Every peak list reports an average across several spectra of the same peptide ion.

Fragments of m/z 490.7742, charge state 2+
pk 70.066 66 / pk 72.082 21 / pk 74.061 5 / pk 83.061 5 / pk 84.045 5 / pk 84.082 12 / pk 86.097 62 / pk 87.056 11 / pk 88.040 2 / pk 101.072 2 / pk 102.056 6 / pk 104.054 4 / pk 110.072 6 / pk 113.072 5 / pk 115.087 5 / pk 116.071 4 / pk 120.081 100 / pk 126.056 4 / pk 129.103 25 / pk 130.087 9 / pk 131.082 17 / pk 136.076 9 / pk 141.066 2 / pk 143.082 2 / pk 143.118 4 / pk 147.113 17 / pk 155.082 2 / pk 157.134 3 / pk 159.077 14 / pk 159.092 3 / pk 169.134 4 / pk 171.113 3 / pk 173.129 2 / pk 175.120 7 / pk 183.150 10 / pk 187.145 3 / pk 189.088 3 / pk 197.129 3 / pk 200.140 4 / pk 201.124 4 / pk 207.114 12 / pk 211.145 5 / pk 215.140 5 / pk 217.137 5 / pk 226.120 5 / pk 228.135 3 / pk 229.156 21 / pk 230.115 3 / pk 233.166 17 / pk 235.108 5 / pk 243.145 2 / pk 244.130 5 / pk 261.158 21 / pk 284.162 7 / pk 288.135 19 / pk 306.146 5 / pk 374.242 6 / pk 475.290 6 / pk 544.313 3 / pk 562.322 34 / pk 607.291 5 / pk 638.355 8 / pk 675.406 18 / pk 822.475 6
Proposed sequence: ASFLSTLNK
Reliability: confident
Modified residues: none
Cleavages seen: 7 of 8
Order not fixed by the main ion series: A1-S2
Matched peaks: [(74.06, "imm T"), (84.08, "imm K-NH3"), (86.10, "imm L/I"), (87.06, "imm N"), (120.08, "imm F"), (129.10, "y1-H2O+"), (130.09, "y1-NH3+"), (131.08, "a2+"), (141.07, "b2-H2O+"), (147.11, "y1+"), (159.08, "b2+"), (173.13, "LS-CO internal"), (187.15, "TL-CO internal"), (189.09, "ST internal"), (197.13, "TL-H2O internal"), (200.14, "LN-CO internal"), (201.12, "LS internal"), (207.11, "SF-CO internal"), (215.14, "TL internal"), (228.14, "LN internal"), (235.11, "SF internal"), (243.15, "y2-H2O+"), (244.13, "y2-NH3+"), (261.16, "y2+"), (288.14, "b3-H2O+"), (306.15, "b3+"), (374.24, "y3+"), (475.29, "y4+"), (544.31, "y5-H2O+"), (562.32, "y5+"), (675.41, "y6+"), (822.48, "y7+")]

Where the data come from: This sample is of Escherichia coli origin. Fragmentation = HCD.